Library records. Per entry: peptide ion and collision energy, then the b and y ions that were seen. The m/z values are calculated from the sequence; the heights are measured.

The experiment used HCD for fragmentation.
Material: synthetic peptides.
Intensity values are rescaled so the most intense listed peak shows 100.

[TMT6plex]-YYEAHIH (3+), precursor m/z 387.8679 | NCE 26
(136.078,69%) = immonium Y
(156.077,34%) = y1
(203.614,36%) = y3++
(239.132,30%) = y4++
(269.161,31%) = y2
(393.234,100%) = b1
(406.220,25%) = y3
(477.257,28%) = y4
(556.297,98%) = b2
(606.299,11%) = y5
(685.339,59%) = b3
(756.377,22%) = b4

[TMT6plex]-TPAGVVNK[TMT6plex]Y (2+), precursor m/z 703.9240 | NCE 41
(182.081,2%) = y1
(331.218,100%) = b1
(428.271,2%) = b2
(499.308,13%) = b3
(538.819,3%) = y8++
(539.339,36%) = y2
(556.329,39%) = b4
(613.387,6%) = b8++
(653.382,67%) = y3
(655.398,38%) = b5
(752.450,55%) = y4
(754.466,17%) = b6
(851.519,10%) = y5
(868.509,12%) = b7
(908.540,31%) = y6
(979.577,20%) = y7
(1076.630,72%) = y8

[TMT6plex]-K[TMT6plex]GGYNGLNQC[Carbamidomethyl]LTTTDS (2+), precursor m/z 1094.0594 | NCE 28
(322.124,5%) = y3
(423.172,5%) = y4
(524.220,5%) = y5
(587.428,12%) = b1
(631.867,7%) = b8++
(644.450,5%) = b2
(695.896,15%) = b9++
(775.911,56%) = b10++
(797.335,6%) = y7
(832.453,78%) = b11++
(864.534,6%) = b4
(882.977,93%) = b12++
(933.501,45%) = b13++
(978.577,7%) = b5
(984.025,31%) = b14++
(1041.538,100%) = b15++
(1148.683,16%) = b7
(1262.726,14%) = b8
(1390.784,10%) = b9

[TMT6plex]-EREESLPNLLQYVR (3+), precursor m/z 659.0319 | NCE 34
(175.119,71%) = y1
(387.203,43%) = b4++
(430.719,43%) = b5++
(437.251,14%) = y3
(487.261,71%) = b6++
(501.790,43%) = y8++
(535.788,14%) = b7++
(565.309,43%) = y4
(592.809,100%) = b8++
(649.351,86%) = b9++
(678.393,57%) = y5
(705.893,43%) = b10++
(769.922,57%) = b11++
(791.477,29%) = y6
(900.988,29%) = b13++
(905.520,29%) = y7
(973.515,29%) = b6
(1002.573,100%) = y8

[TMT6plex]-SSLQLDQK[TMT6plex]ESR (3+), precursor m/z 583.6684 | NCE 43
(175.119,51%) = y1
(262.151,100%) = y2
(317.202,26%) = b1
(374.729,4%) = y4++
(391.194,7%) = y3
(404.234,57%) = b2
(438.759,69%) = y5++
(496.272,5%) = y6++
(517.318,53%) = b3
(552.814,3%) = y7++
(616.843,2%) = y8++
(645.377,41%) = b4
(673.385,4%) = y9++
(679.906,6%) = b8++
(716.901,6%) = y10++
(744.427,8%) = b9++
(748.451,2%) = y4
(758.461,7%) = b5
(787.943,11%) = b10++
(873.488,26%) = b6
(876.510,5%) = y5
(991.537,5%) = y6
(1001.547,4%) = b7
(1104.621,4%) = y7
(1232.680,2%) = y8

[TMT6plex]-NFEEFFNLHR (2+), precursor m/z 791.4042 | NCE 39
(175.119,100%) = y1
(312.178,20%) = y2
(344.213,53%) = b1
(425.262,9%) = y3
(491.282,18%) = b2
(539.305,6%) = y4
(620.324,25%) = b3
(686.373,6%) = y5
(704.348,1%) = b9++
(749.367,37%) = b4
(833.442,13%) = y6
(896.435,24%) = b5
(962.484,8%) = y7
(1043.504,12%) = b6
(1091.527,5%) = y8
(1157.547,22%) = b7
(1238.595,5%) = y9
(1270.631,5%) = b8

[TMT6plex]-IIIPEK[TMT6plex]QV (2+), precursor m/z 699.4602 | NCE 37
(343.254,82%) = b1
(415.253,3%) = y5++
(456.338,90%) = b2
(569.422,66%) = b3
(576.891,12%) = b6++
(603.403,20%) = y3
(640.921,11%) = b7++
(732.445,4%) = y4
(795.518,5%) = b5
(829.498,100%) = y5
(942.582,20%) = y6
(1055.666,20%) = y7

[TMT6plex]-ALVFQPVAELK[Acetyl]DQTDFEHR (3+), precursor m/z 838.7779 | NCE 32
(175.119,11%) = y1
(301.207,4%) = b1
(312.178,16%) = y2
(414.291,9%) = b2
(441.220,6%) = y3
(513.360,43%) = b3
(524.228,4%) = y8++
(588.289,16%) = y4
(660.428,26%) = b4
(703.316,9%) = y5
(788.487,100%) = b5
(804.363,12%) = y6
(932.422,13%) = y7
(984.608,9%) = b7
(1047.449,20%) = y8
(1055.645,7%) = b8
(1184.688,11%) = b9
(1217.555,17%) = y9
(1330.639,6%) = y10
(1459.681,5%) = y11
(1530.718,5%) = y12

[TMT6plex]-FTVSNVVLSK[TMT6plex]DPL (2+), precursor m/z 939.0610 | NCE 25
(377.239,6%) = b1
(478.286,3%) = b2
(577.355,5%) = b3
(664.387,2%) = b4
(701.440,2%) = y4
(767.474,8%) = b10++
(778.430,3%) = b5
(788.472,6%) = y5
(824.987,100%) = b11++
(873.514,4%) = b12++
(877.498,5%) = b6
(901.556,5%) = y6
(976.567,5%) = b7
(1000.624,6%) = y7
(1089.651,4%) = b8
(1213.735,1%) = y9
(1300.767,2%) = y10
(1399.836,1%) = y11

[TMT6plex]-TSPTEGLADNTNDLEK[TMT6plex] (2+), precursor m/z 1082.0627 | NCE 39
(331.218,70%) = b1
(376.276,100%) = y1
(418.250,85%) = b2
(505.318,39%) = y2
(616.350,20%) = b4
(618.402,86%) = y3
(733.429,23%) = y4
(745.393,41%) = b5
(802.414,44%) = b6
(847.472,17%) = y5
(915.498,31%) = b7
(948.520,14%) = y6
(986.536,14%) = b8
(1062.563,33%) = y7
(1101.562,36%) = b9
(1177.590,16%) = y8
(1215.605,7%) = b10
(1248.627,16%) = y9
(1418.732,18%) = y11
(1545.723,8%) = b13
(1745.875,4%) = y14